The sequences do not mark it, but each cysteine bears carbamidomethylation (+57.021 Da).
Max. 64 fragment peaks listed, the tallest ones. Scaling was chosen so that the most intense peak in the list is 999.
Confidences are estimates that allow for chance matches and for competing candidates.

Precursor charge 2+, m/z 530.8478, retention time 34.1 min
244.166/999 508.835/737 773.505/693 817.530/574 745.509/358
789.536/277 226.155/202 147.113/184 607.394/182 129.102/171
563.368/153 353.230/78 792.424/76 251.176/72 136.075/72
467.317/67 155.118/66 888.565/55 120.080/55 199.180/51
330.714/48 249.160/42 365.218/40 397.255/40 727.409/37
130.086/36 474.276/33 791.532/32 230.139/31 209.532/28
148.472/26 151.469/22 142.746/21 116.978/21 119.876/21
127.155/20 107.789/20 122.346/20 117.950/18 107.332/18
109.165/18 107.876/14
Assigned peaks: y1+ +K 147.11, y2+ +P 244.17, y8++ 467.32, b3+ +[Delta:H(2)C(2)]-TLR 397.26, b5+ +PL 607.39, b7+ +PL 817.53, y1-H2O+ 129.10, y1-NH3+ 130.09, y2-H2O+ 226.16, a7+ 789.54
First choice: [Delta:H(2)C(2)]-TLRPLPLPK
ID confidence: 0.80
Close rivals: something unlisted (confidence 0.20)

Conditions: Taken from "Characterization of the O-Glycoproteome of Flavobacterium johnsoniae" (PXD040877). The material is from Flavobacterium johnsoniae UW101. Proteolysis was carried out with trypsin. Spectra were acquired on Orbitrap Fusion Lumos.